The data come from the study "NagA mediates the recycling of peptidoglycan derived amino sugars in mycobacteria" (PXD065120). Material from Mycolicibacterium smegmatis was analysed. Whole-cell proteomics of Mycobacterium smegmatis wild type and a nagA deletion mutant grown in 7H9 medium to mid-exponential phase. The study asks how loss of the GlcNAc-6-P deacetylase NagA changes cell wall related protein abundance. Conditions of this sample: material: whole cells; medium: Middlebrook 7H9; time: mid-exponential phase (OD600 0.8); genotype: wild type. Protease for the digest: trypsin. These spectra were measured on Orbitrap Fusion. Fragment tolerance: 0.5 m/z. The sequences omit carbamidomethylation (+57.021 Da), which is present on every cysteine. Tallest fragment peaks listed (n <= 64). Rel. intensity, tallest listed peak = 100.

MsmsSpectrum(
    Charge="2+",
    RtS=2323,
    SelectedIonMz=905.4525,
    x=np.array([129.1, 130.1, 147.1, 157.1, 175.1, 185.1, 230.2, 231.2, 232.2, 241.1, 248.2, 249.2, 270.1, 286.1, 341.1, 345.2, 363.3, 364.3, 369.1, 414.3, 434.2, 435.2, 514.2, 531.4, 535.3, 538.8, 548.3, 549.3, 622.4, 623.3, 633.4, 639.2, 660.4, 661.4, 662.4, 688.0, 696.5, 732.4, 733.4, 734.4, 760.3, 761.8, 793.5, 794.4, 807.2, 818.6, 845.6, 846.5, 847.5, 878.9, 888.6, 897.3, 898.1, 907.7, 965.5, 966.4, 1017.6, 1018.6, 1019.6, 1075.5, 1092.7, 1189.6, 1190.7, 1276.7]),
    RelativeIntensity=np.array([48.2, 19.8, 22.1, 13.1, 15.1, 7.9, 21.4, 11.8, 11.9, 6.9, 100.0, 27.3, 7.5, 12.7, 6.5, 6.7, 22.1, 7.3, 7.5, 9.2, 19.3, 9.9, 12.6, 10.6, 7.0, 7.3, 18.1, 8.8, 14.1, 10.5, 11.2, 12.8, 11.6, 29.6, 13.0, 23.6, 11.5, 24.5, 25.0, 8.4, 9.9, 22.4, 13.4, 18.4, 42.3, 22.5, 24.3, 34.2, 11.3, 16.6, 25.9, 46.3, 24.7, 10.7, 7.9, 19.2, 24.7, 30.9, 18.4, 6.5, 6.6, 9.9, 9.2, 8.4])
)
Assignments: 147.1 is y1+, 248.2 is y2+, 363.3 is y3+, 434.2 is y4+, 535.3 is y5+, 622.4 is y6+, 793.5 is y8+, 965.5 is y10+, 696.5 is y14++, 548.3 is b4+, 661.4 is b5+, 732.4 is b6+, 845.6 is b7+, 1017.6 is b9+, 230.2 is y2-H2O+, 345.2 is y3-H2O+, 531.4 is b4-NH3+, 129.1 is a1+, 633.4 is a5+, 364.3 is y3+ isotope, 549.3 is b4+ isotope, 662.4 is b5+ isotope
Top hit: RYVELAIGDGNSTADTK 0.99
Modifications: none
Molecular formula: C76H124N22O29
Theoretical neutral mass: 1808.8905 Da
Precursor mass error: -0.0 ppm
Share of listed intensity explained: 41%
Taxon: Mycolicibacterium smegmatis
Residues the ladder does not order: R1-V3, G8-D9, G10-N11